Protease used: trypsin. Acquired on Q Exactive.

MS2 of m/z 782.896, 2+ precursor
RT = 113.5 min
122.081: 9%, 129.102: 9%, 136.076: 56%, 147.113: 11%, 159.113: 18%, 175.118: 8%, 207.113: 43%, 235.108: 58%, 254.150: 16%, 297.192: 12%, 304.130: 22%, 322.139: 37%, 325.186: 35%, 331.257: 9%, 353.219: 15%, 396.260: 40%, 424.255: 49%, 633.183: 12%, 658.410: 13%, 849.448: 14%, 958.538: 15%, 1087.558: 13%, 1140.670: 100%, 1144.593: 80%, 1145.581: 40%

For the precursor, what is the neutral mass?
1563.777 Da. Working: subtract the proton mass 1.00728 from the m/z, then multiply by 2.

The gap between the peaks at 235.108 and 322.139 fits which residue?
With a residue mass of 87.032, serine (S) matches the gap of 87.031.

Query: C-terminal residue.
That is lysine (K).

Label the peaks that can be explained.
y1 147.11
y6 658.41
y9 958.54
y10 1087.56
y11 1144.59
b2 235.11
b3 322.14
y1-H2O 129.10
b3-H2O 304.13
a2 207.11
immonium Y 136.08

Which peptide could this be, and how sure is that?
YASVGENADGLELVK (confidence 99%)

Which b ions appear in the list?
b2 and b3.

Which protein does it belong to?
Glutamine--fructose-6-phosphate aminotransferase [isomerizing] (THAPSDRAFT_39696, B8BVN5, Thalassiosira pseudonana), residues 44 to 58.

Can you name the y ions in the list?
y1, y6, y9, y10 and y11.

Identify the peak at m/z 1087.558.
The identity of the m/z 1087.558 peak is y10: the last 10 residues (ENADGLELVK), charge 1+.